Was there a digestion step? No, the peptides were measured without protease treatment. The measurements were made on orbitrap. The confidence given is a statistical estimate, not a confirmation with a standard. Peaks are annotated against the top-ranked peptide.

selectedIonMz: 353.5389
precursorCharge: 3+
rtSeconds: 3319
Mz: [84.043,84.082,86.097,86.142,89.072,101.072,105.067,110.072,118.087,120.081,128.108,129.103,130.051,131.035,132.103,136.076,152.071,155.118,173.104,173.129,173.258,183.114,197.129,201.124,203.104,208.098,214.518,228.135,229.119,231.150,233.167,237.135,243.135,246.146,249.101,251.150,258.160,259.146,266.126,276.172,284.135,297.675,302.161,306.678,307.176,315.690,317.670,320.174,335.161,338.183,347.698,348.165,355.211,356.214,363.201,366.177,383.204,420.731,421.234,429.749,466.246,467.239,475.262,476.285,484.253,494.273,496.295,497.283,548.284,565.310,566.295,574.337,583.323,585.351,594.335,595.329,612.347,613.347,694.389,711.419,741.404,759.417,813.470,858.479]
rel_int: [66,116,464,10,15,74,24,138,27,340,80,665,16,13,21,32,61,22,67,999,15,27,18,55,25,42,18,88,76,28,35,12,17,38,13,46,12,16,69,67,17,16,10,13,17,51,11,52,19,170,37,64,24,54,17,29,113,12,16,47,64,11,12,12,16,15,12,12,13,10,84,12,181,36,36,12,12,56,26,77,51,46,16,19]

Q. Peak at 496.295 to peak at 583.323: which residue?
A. Between the peaks lies a gap of 87.028, matching serine (S), for which the residue mass is 87.032.

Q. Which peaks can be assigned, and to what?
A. imm(K-NH3) at 84.082; imm(L/I) at 86.097; imm(Q) at 101.072; imm(H) at 110.072; y1 at 118.087; imm(F) at 120.081; a2 at 173.129; b2-H2O at 183.114; b2 at 201.124; y2-H2O at 228.135; y2-NH3 at 229.119; y2 at 246.146; internal LH at 251.150; internal HQ at 266.126; internal FK at 276.172; internal SLH-H2O at 320.174; internal SLH at 338.183; y6-NH3++ at 347.698; y6++ at 356.214; y3-NH3 at 366.177; y3 at 383.204; y7-NH3++ at 421.234; y7++ at 429.749; internal SLHQ at 466.246; b4 at 476.285; y4 at 496.295; y5-H2O at 565.310; y5-NH3 at 566.295; y5 at 583.323; y6-NH3 at 694.389; y6 at 711.419; b7 at 813.470; y7 at 858.479

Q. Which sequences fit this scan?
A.
- SIFKSLHQV (almost certain, 99%)

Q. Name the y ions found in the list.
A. y1, y2, y3, y4, y5, y6 and y7.